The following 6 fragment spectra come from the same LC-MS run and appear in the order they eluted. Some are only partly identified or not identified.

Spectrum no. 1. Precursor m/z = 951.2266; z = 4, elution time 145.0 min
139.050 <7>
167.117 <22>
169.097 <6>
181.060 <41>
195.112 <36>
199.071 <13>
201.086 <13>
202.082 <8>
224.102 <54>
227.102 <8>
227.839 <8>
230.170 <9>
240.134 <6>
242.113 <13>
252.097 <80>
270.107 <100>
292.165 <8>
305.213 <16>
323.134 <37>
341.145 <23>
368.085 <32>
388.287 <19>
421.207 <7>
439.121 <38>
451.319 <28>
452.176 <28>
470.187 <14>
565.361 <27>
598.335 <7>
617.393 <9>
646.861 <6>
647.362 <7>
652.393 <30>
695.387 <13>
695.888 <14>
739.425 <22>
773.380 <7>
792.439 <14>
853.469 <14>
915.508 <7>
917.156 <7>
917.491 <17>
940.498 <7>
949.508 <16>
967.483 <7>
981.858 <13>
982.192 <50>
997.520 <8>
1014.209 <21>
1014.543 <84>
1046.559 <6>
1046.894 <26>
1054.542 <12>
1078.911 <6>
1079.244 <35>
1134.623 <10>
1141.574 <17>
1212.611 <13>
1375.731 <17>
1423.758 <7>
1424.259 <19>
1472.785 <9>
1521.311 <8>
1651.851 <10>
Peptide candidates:
#1 (ac)-SS(ph)AAEPPPPPPPESAPSK(tmtpro)PAASIASGGSNSSNK(tmtpro) (0.80)
#2 (ac)-S(ph)SAAEPPPPPPPESAPSK(tmtpro)PAASIASGGSNSSNK(tmtpro) (0.20)
Protein: SWI/SNF-related matrix-associated actin-dependent regulator of chromatin subfamily A member 5 (SMARCA5, O60264) | Organism: Homo sapiens
Assigned peaks (top candidate):
139.050 <7> [n/a]
167.117 <22> [n/a]
169.097 <6> [n/a]
181.060 <41> [n/a]
195.112 <36> [n/a]
199.071 <13> [b2-H3PO4]
201.086 <13> [n/a]
202.082 <8> [SGG internal]
224.102 <54> [n/a]
227.102 <8> [n/a]
227.839 <8> [n/a]
230.170 <9> [n/a]
240.134 <6> [PAA internal]
242.113 <13> [n/a]
252.097 <80> [n/a]
270.107 <100> [b3-H3PO4]
292.165 <8> [PPP internal]
305.213 <16> [cleaved tag]
323.134 <37> [n/a]
341.145 <23> [b4-H3PO4]
368.085 <32> [b3]
388.287 <19> [n/a]
421.207 <7> [EPPP internal]
439.121 <38> [b4]
451.319 <28> [y1]
452.176 <28> [n/a]
470.187 <14> [b5-H3PO4]
565.361 <27> [y2]
598.335 <7> [n/a]
617.393 <9> [PSK(tmtpro) internal]
646.861 <6> [n/a]
647.362 <7> [n/a]
652.393 <30> [y3]
695.387 <13> [y16³⁺]
695.888 <14> [n/a]
739.425 <22> [y4]
773.380 <7> [n/a]
792.439 <14> [n/a]
853.469 <14> [y5]
915.508 <7> [n/a]
917.156 <7> [y23³⁺]
917.491 <17> [y23³⁺ isotope]
940.498 <7> [y6]
949.508 <16> [y24³⁺]
967.483 <7> [n/a]
981.858 <13> [y25³⁺]
982.192 <50> [n/a]
997.520 <8> [y7]
1014.209 <21> [y26³⁺]
1014.543 <84> [n/a]
1046.559 <6> [y27³⁺]
1046.894 <26> [n/a]
1054.542 <12> [y8]
1078.911 <6> [y28³⁺]
1079.244 <35> [n/a]
1134.623 <10> [y18²⁺]
1141.574 <17> [y9]
1212.611 <13> [y10]
1375.731 <17> [n/a]
1423.758 <7> [y24²⁺]
1424.259 <19> [y24²⁺ isotope]
1472.785 <9> [n/a]
1521.311 <8> [n/a]
1651.851 <10> [y15]

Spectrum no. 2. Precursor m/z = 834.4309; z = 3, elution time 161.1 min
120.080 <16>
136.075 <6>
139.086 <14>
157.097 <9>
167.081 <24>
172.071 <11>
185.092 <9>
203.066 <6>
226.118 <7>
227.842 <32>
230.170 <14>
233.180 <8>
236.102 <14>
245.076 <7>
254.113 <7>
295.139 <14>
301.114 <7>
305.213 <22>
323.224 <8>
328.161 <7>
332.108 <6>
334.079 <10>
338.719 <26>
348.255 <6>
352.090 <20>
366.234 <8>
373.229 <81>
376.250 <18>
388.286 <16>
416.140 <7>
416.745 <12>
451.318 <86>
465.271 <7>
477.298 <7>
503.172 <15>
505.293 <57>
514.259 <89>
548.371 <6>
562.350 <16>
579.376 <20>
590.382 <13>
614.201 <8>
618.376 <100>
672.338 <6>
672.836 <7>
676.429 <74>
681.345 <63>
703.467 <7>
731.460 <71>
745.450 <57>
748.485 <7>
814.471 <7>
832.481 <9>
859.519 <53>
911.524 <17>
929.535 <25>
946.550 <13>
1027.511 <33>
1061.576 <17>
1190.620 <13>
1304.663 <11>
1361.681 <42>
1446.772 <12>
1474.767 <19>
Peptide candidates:
#1 (tmtpro)-AELLQSDENGIPSS(ph)PQK(tmtpro) (0.98)
Matched intensity: 77% | Protein: Equilibrative nucleoside transporter 2 (SLC29A2, Q14542) | Organism: Homo sapiens
Assigned peaks:
120.080 <16> [n/a]
136.075 <6> [n/a]
139.086 <14> [n/a]
157.097 <9> [PS-CO internal]
167.081 <24> [PS-H2O internal]
172.071 <11> [NG internal]
185.092 <9> [PS internal]
203.066 <6> [SD internal]
226.118 <7> [PQ internal]
227.842 <32> [n/a]
230.170 <14> [n/a]
233.180 <8> [n/a]
236.102 <14> [n/a]
245.076 <7> [DE internal]
254.113 <7> [n/a]
295.139 <14> [n/a]
301.114 <7> [ENG internal]
305.213 <22> [cleaved tag]
323.224 <8> [n/a]
328.161 <7> [n/a]
332.108 <6> [SDE internal]
334.079 <10> [PSS(ph)-H2O internal]
338.719 <26> [y3²⁺]
348.255 <6> [a1]
352.090 <20> [PSS(ph) internal]
366.234 <8> [n/a]
373.229 <81> [y4-H3PO4²⁺]
376.250 <18> [b1]
388.286 <16> [n/a]
416.140 <7> [DENG internal]
416.745 <12> [y5-H3PO4²⁺]
451.318 <86> [y1]
465.271 <7> [y6-H3PO4²⁺]
477.298 <7> [a2]
503.172 <15> [n/a]
505.293 <57> [b2]
514.259 <89> [y6²⁺]
548.371 <6> [n/a]
562.350 <16> [y2-NH3]
579.376 <20> [y2]
590.382 <13> [a3]
614.201 <8> [n/a]
618.376 <100> [b3]
672.338 <6> [n/a]
672.836 <7> [n/a]
676.429 <74> [y3]
681.345 <63> [n/a]
703.467 <7> [a4]
731.460 <71> [b4]
745.450 <57> [y4-H3PO4]
748.485 <7> [n/a]
814.471 <7> [n/a]
832.481 <9> [y5-H3PO4]
859.519 <53> [b5]
911.524 <17> [n/a]
929.535 <25> [n/a]
946.550 <13> [b6]
1027.511 <33> [y6]
1061.576 <17> [b7]
1190.620 <13> [b8]
1304.663 <11> [b9]
1361.681 <42> [b10]
1446.772 <12> [a11]
1474.767 <19> [b11]

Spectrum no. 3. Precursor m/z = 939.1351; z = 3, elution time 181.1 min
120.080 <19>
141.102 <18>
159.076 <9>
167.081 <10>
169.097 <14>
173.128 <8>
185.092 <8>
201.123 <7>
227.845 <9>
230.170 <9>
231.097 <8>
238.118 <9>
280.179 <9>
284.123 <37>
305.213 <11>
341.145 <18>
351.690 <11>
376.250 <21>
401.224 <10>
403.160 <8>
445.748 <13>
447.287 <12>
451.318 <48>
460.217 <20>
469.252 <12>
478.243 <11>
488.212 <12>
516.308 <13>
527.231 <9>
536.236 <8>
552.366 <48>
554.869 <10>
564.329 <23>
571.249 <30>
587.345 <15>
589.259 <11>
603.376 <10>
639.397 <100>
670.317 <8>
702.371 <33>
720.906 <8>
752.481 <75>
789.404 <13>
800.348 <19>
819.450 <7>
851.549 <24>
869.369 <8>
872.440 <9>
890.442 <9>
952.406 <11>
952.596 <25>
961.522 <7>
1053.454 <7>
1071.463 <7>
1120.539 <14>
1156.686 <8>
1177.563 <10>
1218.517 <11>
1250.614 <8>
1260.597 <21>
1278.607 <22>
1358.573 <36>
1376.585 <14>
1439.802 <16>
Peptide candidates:
#1 (tmtpro)-AAS(ph)ADSTTEGTPADGFTVLSTK(tmtpro) (0.99)
Matched intensity: 71% | Protein: Core histone macro-H2A.1 (MACROH2A1, O75367) | Organism: Homo sapiens
Assigned peaks:
120.080 <19> [Imm-F]
141.102 <18> [PA-CO internal]
159.076 <9> [GT internal]
167.081 <10> [n/a]
169.097 <14> [PA internal]
173.128 <8> [TV-CO internal]
185.092 <8> [n/a]
201.123 <7> [TV internal]
227.845 <9> [n/a]
230.170 <9> [n/a]
231.097 <8> [TE internal]
238.118 <9> [n/a]
280.179 <9> [n/a]
284.123 <37> [PAD internal]
305.213 <11> [cleaved tag]
341.145 <18> [PADG internal]
351.690 <11> [n/a]
376.250 <21> [b1]
401.224 <10> [n/a]
403.160 <8> [n/a]
445.748 <13> [n/a]
447.287 <12> [b2]
451.318 <48> [y1]
460.217 <20> [n/a]
469.252 <12> [n/a]
478.243 <11> [n/a]
488.212 <12> [PADGF internal]
516.308 <13> [b3-H3PO4]
527.231 <9> [n/a]
536.236 <8> [n/a]
552.366 <48> [y2]
554.869 <10> [n/a]
564.329 <23> [n/a]
571.249 <30> [n/a]
587.345 <15> [b4-H3PO4]
589.259 <11> [PADGFT internal]
603.376 <10> [n/a]
639.397 <100> [y3]
670.317 <8> [n/a]
702.371 <33> [b5-H3PO4]
720.906 <8> [n/a]
752.481 <75> [y4]
789.404 <13> [b6-H3PO4]
800.348 <19> [b5]
819.450 <7> [n/a]
851.549 <24> [y5]
869.369 <8> [b6-H2O]
872.440 <9> [n/a]
890.442 <9> [b7-H3PO4]
952.406 <11> [n/a]
952.596 <25> [y6]
961.522 <7> [n/a]
1053.454 <7> [n/a]
1071.463 <7> [b8-H2O]
1120.539 <14> [b9-H3PO4]
1156.686 <8> [y8]
1177.563 <10> [b10-H3PO4]
1218.517 <11> [b9]
1250.614 <8> [n/a]
1260.597 <21> [n/a]
1278.607 <22> [b11-H3PO4]
1358.573 <36> [b11-H2O]
1376.585 <14> [b11]
1439.802 <16> [y11]

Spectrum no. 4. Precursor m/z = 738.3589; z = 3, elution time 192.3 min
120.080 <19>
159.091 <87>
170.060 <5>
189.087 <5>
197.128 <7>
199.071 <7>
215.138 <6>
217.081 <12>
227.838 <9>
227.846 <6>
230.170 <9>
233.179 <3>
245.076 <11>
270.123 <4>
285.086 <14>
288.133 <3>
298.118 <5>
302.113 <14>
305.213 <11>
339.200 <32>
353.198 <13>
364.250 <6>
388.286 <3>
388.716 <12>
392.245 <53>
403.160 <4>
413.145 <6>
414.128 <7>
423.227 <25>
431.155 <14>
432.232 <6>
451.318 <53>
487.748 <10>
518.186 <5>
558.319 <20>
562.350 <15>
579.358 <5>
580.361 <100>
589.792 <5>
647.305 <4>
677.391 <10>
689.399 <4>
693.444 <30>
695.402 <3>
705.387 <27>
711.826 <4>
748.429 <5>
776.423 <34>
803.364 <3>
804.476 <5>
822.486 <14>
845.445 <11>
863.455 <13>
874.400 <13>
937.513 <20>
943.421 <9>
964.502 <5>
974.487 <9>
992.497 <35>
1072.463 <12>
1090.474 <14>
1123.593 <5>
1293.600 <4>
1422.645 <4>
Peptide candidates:
#1 (tmtpro)-SPS(ph)FASEWDEIEK(tmtpro) (0.90)
#2 (tmtpro)-S(ph)PSFASEWDEIEK(tmtpro) (0.05)
Matched intensity: 74% | Protein: Ankyrin repeat and SAM domain-containing protein 1A (ANKS1A, Q92625) | Organism: Homo sapiens
Assigned peaks (top candidate):
120.080 <19> [Imm-F]
159.091 <87> [Imm-W]
170.060 <5> [n/a]
189.087 <5> [SE-CO internal]
197.128 <7> [n/a]
199.071 <7> [SE-H2O internal]
215.138 <6> [n/a]
217.081 <12> [SE internal]
227.838 <9> [n/a]
227.846 <6> [n/a]
230.170 <9> [n/a]
233.179 <3> [n/a]
245.076 <11> [DE internal]
270.123 <4> [n/a]
285.086 <14> [n/a]
288.133 <3> [n/a]
298.118 <5> [n/a]
302.113 <14> [WD internal]
305.213 <11> [cleaved tag]
339.200 <32> [n/a]
353.198 <13> [n/a]
364.250 <6> [a1]
388.286 <3> [n/a]
388.716 <12> [n/a]
392.245 <53> [b1]
403.160 <4> [SEW internal]
413.145 <6> [EWD-H2O internal]
414.128 <7> [n/a]
423.227 <25> [n/a]
431.155 <14> [EWD internal]
432.232 <6> [n/a]
451.318 <53> [y1]
487.748 <10> [n/a]
518.186 <5> [SEWD internal]
558.319 <20> [b3-H3PO4]
562.350 <15> [y2-H2O]
579.358 <5> [n/a]
580.361 <100> [y2]
589.792 <5> [n/a]
647.305 <4> [n/a]
677.391 <10> [n/a]
689.399 <4> [n/a]
693.444 <30> [y3]
695.402 <3> [n/a]
705.387 <27> [b4-H3PO4]
711.826 <4> [n/a]
748.429 <5> [n/a]
776.423 <34> [b5-H3PO4]
803.364 <3> [b4]
804.476 <5> [y4-H2O]
822.486 <14> [y4]
845.445 <11> [n/a]
863.455 <13> [b6-H3PO4]
874.400 <13> [b5]
937.513 <20> [y5]
943.421 <9> [b6-H2O]
964.502 <5> [n/a]
974.487 <9> [n/a]
992.497 <35> [b7-H3PO4]
1072.463 <12> [b7-H2O]
1090.474 <14> [b7]
1123.593 <5> [y6]
1293.600 <4> [b9-H3PO4]
1422.645 <4> [b10-H3PO4]

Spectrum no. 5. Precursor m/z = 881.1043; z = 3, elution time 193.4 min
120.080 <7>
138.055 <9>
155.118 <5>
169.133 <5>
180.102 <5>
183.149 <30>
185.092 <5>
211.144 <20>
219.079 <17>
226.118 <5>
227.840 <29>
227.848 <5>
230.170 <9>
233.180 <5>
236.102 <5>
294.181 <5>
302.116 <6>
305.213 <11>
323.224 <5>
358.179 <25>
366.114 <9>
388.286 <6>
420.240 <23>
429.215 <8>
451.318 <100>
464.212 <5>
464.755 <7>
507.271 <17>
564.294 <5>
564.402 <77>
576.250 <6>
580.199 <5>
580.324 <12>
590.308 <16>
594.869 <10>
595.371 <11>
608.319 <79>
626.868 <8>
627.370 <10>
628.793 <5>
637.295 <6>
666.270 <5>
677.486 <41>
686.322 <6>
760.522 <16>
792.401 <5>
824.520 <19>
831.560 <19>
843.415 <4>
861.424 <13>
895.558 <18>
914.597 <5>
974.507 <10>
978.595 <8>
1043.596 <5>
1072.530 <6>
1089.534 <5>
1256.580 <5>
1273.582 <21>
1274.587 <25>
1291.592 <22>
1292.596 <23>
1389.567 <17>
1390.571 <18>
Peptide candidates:
#1 (tmtpro)-DSTPSS(ph)LDSDPLM(ox)AM(ox)LLK(tmtpro) (0.90)
#2 (tmtpro)-DSTPS(ph)SLDSDPLM(ox)AM(ox)LLK(tmtpro) (0.05)
Matched intensity: 77% | Protein: Neuron navigator 1 (NAV1, Q8NEY1) | Organism: Homo sapiens
Assigned peaks (top candidate):
120.080 <7> [n/a]
138.055 <9> [n/a]
155.118 <5> [n/a]
169.133 <5> [n/a]
180.102 <5> [n/a]
183.149 <30> [PL-CO internal]
185.092 <5> [PS internal]
211.144 <20> [PL internal]
219.079 <17> [M(ox)A internal]
226.118 <5> [n/a]
227.840 <29> [n/a]
227.848 <5> [n/a]
230.170 <9> [n/a]
233.180 <5> [n/a]
236.102 <5> [n/a]
294.181 <5> [n/a]
302.116 <6> [n/a]
305.213 <11> [cleaved tag]
323.224 <5> [n/a]
358.179 <25> [PLM(ox) internal]
366.114 <9> [M(ox)AM(ox) internal]
388.286 <6> [n/a]
420.240 <23> [b1]
429.215 <8> [PLM(ox)A internal]
451.318 <100> [y1]
464.212 <5> [n/a]
464.755 <7> [n/a]
507.271 <17> [b2]
564.294 <5> [n/a]
564.402 <77> [y2]
576.250 <6> [PLM(ox)AM(ox) internal]
580.199 <5> [PSS(ph)LD internal]
580.324 <12> [a3]
590.308 <16> [b3-H2O]
594.869 <10> [y8-CH4SO²⁺]
595.371 <11> [y8-CH4SO²⁺ isotope]
608.319 <79> [b3]
626.868 <8> [y8²⁺]
627.370 <10> [y8²⁺ isotope]
628.793 <5> [n/a]
637.295 <6> [n/a]
666.270 <5> [n/a]
677.486 <41> [y3]
686.322 <6> [n/a]
760.522 <16> [y4-CH4SO]
792.401 <5> [b5]
824.520 <19> [y4]
831.560 <19> [y5-CH4SO]
843.415 <4> [n/a]
861.424 <13> [b6-H3PO4]
895.558 <18> [y5]
914.597 <5> [n/a]
974.507 <10> [b7-H3PO4]
978.595 <8> [y6-CH4SO]
1043.596 <5> [n/a]
1072.530 <6> [n/a]
1089.534 <5> [b8-H3PO4]
1256.580 <5> [n/a]
1273.582 <21> [n/a]
1274.587 <25> [n/a]
1291.592 <22> [b10-H3PO4]
1292.596 <23> [b10-H3PO4 isotope]
1389.567 <17> [b10]
1390.571 <18> [b10 isotope]

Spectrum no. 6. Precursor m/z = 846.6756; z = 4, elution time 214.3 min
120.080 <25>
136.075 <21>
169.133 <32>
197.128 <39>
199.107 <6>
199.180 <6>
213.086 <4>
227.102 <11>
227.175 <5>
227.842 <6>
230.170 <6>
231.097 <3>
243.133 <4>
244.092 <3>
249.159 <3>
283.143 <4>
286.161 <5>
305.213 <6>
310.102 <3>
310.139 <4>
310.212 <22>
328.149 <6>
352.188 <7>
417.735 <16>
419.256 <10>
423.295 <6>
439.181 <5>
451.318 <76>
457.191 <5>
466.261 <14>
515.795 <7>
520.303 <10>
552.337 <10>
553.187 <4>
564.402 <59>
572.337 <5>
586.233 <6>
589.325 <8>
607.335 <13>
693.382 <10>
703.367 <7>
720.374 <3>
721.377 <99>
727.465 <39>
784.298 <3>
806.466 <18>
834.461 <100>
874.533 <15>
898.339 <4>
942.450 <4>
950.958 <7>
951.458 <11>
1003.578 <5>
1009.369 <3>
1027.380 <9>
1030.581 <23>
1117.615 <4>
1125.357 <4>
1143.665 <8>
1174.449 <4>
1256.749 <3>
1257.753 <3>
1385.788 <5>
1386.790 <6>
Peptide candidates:
#1 (tmtpro)-NTSNIPVILEPETEES(ph)ENEFYIK(tmtpro) (0.65)
#2 (tmtpro)-NTSNIPVILEPET(ph)EESENEFYIK(tmtpro) (0.35)
Protein: Mis18-binding protein 1 (MIS18BP1, Q6P0N0) | Organism: Homo sapiens
Assigned peaks (top candidate):
120.080 <25> [Imm-F]
136.075 <21> [Imm-Y]
169.133 <32> [PV-CO internal]
197.128 <39> [PV internal]
199.107 <6> [EP-CO internal]
199.180 <6> [IL-CO internal]
213.086 <4> [ET-H2O internal]
227.102 <11> [EP internal]
227.175 <5> [IL internal]
227.842 <6> [n/a]
230.170 <6> [n/a]
231.097 <3> [ET internal]
243.133 <4> [LE internal]
244.092 <3> [EN internal]
249.159 <3> [n/a]
283.143 <4> [n/a]
286.161 <5> [n/a]
305.213 <6> [cleaved tag]
310.102 <3> [n/a]
310.139 <4> [PET-H2O internal]
310.212 <22> [IPV internal]
328.149 <6> [PET internal]
352.188 <7> [n/a]
417.735 <16> [n/a]
419.256 <10> [b1]
423.295 <6> [IPVI internal]
439.181 <5> [n/a]
451.318 <76> [y1]
457.191 <5> [EPET internal]
466.261 <14> [n/a]
515.795 <7> [n/a]
520.303 <10> [b2]
552.337 <10> [PVILE internal]
553.187 <4> [n/a]
564.402 <59> [y2]
572.337 <5> [n/a]
586.233 <6> [PETEE internal]
589.325 <8> [b3-H2O]
607.335 <13> [b3]
693.382 <10> [a4]
703.367 <7> [b4-H2O]
720.374 <3> [n/a]
721.377 <99> [b4]
727.465 <39> [y3]
784.298 <3> [n/a]
806.466 <18> [a5]
834.461 <100> [b5]
874.533 <15> [y4]
898.339 <4> [n/a]
942.450 <4> [n/a]
950.958 <7> [y13-H3PO4²⁺]
951.458 <11> [y13-H3PO4²⁺ isotope]
1003.578 <5> [y5]
1009.369 <3> [n/a]
1027.380 <9> [n/a]
1030.581 <23> [b7]
1117.615 <4> [y6]
1125.357 <4> [n/a]
1143.665 <8> [b8]
1174.449 <4> [n/a]
1256.749 <3> [b9]
1257.753 <3> [b9 isotope]
1385.788 <5> [b10]
1386.790 <6> [b10 isotope]

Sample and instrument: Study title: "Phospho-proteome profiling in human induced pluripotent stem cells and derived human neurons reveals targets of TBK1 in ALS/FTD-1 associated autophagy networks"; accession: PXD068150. The sample was obtained from Homo sapiens. Sample conditions: method: TMTpro 18-plex, Orbitrap HCD MS2. Proteins were cut into peptides with trypsin. Fragmentation type: HCD.